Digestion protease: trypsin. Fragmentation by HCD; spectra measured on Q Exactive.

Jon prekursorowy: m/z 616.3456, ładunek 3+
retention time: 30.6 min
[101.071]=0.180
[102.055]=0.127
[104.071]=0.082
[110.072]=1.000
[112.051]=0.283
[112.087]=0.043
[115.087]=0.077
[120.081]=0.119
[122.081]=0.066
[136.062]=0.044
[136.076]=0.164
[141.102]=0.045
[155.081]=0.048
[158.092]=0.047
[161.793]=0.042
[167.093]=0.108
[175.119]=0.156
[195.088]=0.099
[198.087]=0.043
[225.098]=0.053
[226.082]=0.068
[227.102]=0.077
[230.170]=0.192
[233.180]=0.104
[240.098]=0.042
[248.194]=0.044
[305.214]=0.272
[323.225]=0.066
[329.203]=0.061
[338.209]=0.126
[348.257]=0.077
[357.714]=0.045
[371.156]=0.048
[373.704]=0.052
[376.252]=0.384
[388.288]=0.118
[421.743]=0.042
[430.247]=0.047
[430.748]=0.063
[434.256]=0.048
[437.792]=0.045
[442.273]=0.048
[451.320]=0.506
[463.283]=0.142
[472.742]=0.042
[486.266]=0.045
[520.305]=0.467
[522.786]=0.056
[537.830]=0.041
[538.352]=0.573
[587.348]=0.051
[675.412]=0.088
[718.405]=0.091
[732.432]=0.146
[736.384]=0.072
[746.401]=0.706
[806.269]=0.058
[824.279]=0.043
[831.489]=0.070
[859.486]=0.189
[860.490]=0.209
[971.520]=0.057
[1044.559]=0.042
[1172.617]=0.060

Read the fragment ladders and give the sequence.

Neutral precursor mass: 1846.015 Da, from m/z 616.3456 at charge 3+.

From a start of water plus a proton (19.018), the y ions read from the C-terminal end:
y1 451.320: +432.302 = K(+304.21)
y2 538.352: +87.032 = S
y3 675.412: +137.060 = H
y4 732.432: +57.020 = G
y? 860.490: +128.058 = a gap (could be Q, or A + G, in either order)
Gap from the last y ion to MH+: 986.53 = an open gap

b-ion series, N-terminus onward, starting at 1.007 (a proton):
b1 376.252: +375.245 = A with the terminal +304.21
b2 463.283: +87.031 = S
b3 520.305: +57.022 = G
b5 746.401: +226.096 = a gap (could be E + P, in either order)
b6 859.486: +113.085 = L/I
b8 1044.559: +185.073 = a gap (could be A + N, or G + Q, in either order)
b? 1172.617: +128.058 = a gap (could be Q, or A + G, in either order)
Whole peptide (MH+, less water) minus the last b ion: 656.39 = an open gap

Across the two ladders, b 859.486 to the complement of y 860.490: 128.05 = Q
Across the two ladders, b 1044.559 to the complement of y 860.490: 57.02 = G
Across the two ladders, b 1044.559 to the complement of y 732.432: 71.04 = A

Combined: [TMTpro]-ASG[226.096]LQGAGHSK[TMTpro]. These steps give only the mass of each gap. Mass does not tell L from I, so L stands for either.

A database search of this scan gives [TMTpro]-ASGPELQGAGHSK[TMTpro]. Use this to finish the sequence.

Gap 226.096 -> PE (226.095)
Peptide mass: 1846.019 Da (calculated).

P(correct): 99%
Ion assignments: [(101.071, "imm(Q)"), (102.055, "imm(E)"), (110.072, "imm(H)"), (155.081, "internal GP"), (167.093, "internal GH-CO"), (195.088, "internal GH"), (225.098, "internal HS"), (227.102, "internal PE"), (305.214, "whole tag"), (329.203, "y3-H2O++"), (338.209, "y3++"), (348.257, "a1+"), (357.714, "y4-H2O++"), (371.156, "internal SGPE"), (376.252, "b1+"), (421.743, "y6-H2O++"), (430.748, "y6++"), (451.320, "y1+"), (463.283, "b2+"), (486.266, "y7-NH3++"), (520.305, "b3+"), (538.352, "y2+"), (675.412, "y3+"), (718.405, "a5+"), (732.432, "y4+"), (746.401, "b5+"), (831.489, "a6+"), (859.486, "b6+"), (860.490, "y6+"), (971.520, "y7-NH3+"), (1044.559, "b8+"), (1172.617, "b10+")]